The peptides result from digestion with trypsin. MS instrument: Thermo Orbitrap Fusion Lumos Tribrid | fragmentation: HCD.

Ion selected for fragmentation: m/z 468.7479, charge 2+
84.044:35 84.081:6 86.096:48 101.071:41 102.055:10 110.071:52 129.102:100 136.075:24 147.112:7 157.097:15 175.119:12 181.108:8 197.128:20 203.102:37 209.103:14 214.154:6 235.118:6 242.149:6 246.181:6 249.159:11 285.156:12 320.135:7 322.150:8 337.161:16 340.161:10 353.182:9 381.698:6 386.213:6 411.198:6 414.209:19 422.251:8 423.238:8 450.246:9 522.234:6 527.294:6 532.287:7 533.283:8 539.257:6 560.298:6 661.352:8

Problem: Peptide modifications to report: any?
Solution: Nope.

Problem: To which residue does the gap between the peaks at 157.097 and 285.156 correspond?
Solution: Difference 128.059, in line with glutamine (Q) (residue mass 128.059).

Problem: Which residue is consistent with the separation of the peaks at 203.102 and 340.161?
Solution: The step is 137.059; histidine (H) has residue mass 137.059 and matches it.

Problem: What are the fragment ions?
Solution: y(2) at 203.102; y(3) at 340.161; y(4) at 411.198; y(5) at 539.257; b(2) at 157.097; b(3) at 285.156; y(3)-H2O at 322.150; y(5)-NH3 at 522.234; y(7)-H2O++ at 381.698; a(2) at 129.102; AH-CO internal at 181.108; AH internal at 209.103; QI-CO internal at 214.154; HP internal at 235.118; QI internal at 242.149; QAH internal at 337.161; IQAH internal at 450.246; imm. Q-NH3 at 84.044; imm. L/I at 86.096; imm. Q at 101.071; imm. H at 110.071

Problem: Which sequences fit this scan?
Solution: GVQIQAHPS
Posterior probability: 0.99